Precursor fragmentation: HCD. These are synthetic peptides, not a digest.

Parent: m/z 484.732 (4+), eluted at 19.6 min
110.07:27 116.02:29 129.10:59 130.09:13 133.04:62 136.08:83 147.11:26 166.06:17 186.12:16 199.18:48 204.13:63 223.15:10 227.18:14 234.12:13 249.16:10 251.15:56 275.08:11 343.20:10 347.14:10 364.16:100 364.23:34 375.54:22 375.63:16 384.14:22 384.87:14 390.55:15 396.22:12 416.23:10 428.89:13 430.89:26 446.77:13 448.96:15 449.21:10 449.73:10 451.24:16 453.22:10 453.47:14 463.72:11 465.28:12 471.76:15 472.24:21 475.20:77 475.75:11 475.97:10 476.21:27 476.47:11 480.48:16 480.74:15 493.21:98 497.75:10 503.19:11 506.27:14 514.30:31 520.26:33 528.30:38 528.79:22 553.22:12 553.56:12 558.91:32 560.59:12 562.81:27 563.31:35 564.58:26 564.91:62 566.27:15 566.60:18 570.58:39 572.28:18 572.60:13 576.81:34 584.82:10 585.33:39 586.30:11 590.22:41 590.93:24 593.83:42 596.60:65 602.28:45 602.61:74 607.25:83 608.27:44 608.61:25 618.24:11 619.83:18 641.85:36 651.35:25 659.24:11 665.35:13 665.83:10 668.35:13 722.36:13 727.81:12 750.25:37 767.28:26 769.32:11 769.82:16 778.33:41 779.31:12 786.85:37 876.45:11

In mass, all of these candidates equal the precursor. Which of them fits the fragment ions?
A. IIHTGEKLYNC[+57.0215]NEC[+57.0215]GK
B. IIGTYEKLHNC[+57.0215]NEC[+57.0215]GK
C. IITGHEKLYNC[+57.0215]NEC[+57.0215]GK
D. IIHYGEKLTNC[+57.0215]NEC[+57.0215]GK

Answer: A
Series b and y, matched ions: 19 for A, 14 for B, 16 for C and 16 for D.

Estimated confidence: 99%
What each peak is: imm H at 110.07, y1-H2O at 129.10, y1-NH3 at 130.09, imm C(cam) at 133.04, imm Y at 136.08, y1 at 147.11, y2-H2O at 186.12, a2 at 199.18, y2 at 204.13, internal IH-CO at 223.15, b2 at 227.18, internal IH at 251.15, internal NC[+57.0215] at 275.08, y3-NH3 at 347.14, y3 at 364.16, b3 at 364.23, y6-NH3++ at 375.63, y6++ at 384.14, b10+++ at 390.55, b8++ at 446.77, b4 at 465.28, y4-H2O at 475.20, precursor-NH3++++ at 480.48, y4 at 493.21, b9++ at 528.30, y14+++ at 570.58, b10-NH3++ at 576.81, b10++ at 585.33, y5-NH3 at 590.22, y5 at 607.25, y15+++ at 608.27, b6 at 651.35, b12++ at 722.36, y12-NH3++ at 727.81, y6-NH3 at 750.25, y6 at 767.28, y13-NH3++ at 778.33, y13++ at 786.85